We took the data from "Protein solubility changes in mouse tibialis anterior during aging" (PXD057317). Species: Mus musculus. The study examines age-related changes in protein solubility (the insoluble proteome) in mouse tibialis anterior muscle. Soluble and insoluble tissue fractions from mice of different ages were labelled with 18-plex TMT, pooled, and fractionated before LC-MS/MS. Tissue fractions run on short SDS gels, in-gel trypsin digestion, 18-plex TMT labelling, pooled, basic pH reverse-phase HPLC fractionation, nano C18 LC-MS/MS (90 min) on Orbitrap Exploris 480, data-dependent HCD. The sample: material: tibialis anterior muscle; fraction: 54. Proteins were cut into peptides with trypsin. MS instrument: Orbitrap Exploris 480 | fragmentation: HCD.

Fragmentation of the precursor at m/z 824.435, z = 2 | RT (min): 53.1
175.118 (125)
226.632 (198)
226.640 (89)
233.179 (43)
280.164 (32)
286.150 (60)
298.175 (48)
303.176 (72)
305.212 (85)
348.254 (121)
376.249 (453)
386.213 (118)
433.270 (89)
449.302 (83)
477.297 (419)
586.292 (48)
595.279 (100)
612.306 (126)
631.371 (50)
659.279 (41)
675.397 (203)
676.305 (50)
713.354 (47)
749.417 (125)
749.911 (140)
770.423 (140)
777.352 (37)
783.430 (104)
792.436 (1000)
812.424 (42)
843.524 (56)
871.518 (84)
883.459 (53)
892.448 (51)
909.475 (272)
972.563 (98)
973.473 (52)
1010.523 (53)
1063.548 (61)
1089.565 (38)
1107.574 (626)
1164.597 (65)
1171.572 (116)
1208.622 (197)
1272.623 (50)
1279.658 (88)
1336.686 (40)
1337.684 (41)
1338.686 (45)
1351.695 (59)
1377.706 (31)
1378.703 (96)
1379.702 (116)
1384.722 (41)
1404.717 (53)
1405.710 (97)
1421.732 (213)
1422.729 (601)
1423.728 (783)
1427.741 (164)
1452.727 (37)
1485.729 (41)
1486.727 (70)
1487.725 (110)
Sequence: [TMTpro]-ATPTPVTPEM[Oxidation]QR, very high
Molecular formula: C64[13C]7H119N17[15N]2O23S
Monoisotopic mass: 1646.8622 Da
Matched intensity: 54%
Precursor neutral mass: 1646.855 Da
Residues whose order the peaks leave open: P3-T4, P5-V6, P8-M10
Identified fragments: 175.118 -> y1+, 280.164 -> TPV-H2O internal, 286.150 -> y2-NH3+, 298.175 -> TPV internal, 303.176 -> y2+, 305.212 -> cleaved tag, 348.254 -> a1+, 376.249 -> b1+, 386.213 -> y3-CH4SO+, 449.302 -> a2+, 477.297 -> b2+, 586.292 -> y10++, 612.306 -> y5-CH4SO+, 659.279 -> y5-NH3+, 675.397 -> b4+, 676.305 -> y5+, 713.354 -> y6-CH4SO+, 777.352 -> y6+, 792.436 -> prec-CH4SO++, 812.424 -> y7-CH4SO+, 843.524 -> a6+, 871.518 -> b6+, 909.475 -> y8-CH4SO+, 972.563 -> b7+, 973.473 -> y8+, 1010.523 -> y9-CH4SO+, 1107.574 -> y10-CH4SO+, 1171.572 -> y10+, 1208.622 -> y11-CH4SO+, 1272.623 -> y11+